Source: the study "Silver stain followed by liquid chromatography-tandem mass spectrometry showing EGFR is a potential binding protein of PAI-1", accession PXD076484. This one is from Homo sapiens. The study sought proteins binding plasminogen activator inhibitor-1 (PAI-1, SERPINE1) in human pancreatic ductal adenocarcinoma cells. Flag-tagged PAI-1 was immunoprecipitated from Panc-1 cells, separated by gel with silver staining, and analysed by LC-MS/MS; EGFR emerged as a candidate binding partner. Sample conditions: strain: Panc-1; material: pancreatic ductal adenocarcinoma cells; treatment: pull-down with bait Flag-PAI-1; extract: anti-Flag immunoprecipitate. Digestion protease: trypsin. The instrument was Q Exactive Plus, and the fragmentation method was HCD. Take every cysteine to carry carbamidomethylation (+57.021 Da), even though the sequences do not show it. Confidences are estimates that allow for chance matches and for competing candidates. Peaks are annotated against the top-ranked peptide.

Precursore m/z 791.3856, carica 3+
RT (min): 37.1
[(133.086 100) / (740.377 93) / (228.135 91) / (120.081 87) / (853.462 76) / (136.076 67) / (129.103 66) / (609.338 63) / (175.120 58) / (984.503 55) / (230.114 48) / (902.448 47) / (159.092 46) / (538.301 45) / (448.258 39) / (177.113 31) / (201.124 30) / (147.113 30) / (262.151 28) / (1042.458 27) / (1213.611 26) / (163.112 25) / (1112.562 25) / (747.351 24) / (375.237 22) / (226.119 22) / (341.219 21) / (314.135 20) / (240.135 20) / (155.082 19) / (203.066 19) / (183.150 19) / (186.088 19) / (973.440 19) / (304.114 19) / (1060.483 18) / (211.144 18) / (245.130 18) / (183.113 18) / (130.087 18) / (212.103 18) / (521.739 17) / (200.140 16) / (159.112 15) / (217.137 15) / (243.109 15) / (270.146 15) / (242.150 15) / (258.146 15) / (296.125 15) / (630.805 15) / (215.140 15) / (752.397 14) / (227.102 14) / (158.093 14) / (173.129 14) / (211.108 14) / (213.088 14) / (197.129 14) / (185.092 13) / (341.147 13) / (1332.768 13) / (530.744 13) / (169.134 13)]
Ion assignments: 740.377: y6; 853.462: y7; 136.076: Imm-Y; 609.338: y5; 175.120: y1; 984.503: y8; 538.301: y4; 262.151: y2; 1213.611: y10; 1112.562: y9; 747.351: b7; 375.237: y3; 314.135: int SPE; 203.066: b2; 304.114: b3; 1060.483: b10; 521.739: b10-H2O^2; 296.125: int SPE-H2O; 630.805: b12^2; 158.093: y1-NH3; 530.744: b10^2
Peptide candidates:
- SDTLKDSPESVTQMLMAYLSR [firm]
Molecular formula: C100H166N26O36S2
Intensity explained: 39%
Bond coverage: 14 of 20
Source protein: Rho GTPase-activating protein 32 (ARHGAP32, A7KAX9)
Protein positions: 201-221
Protein's organism: Homo sapiens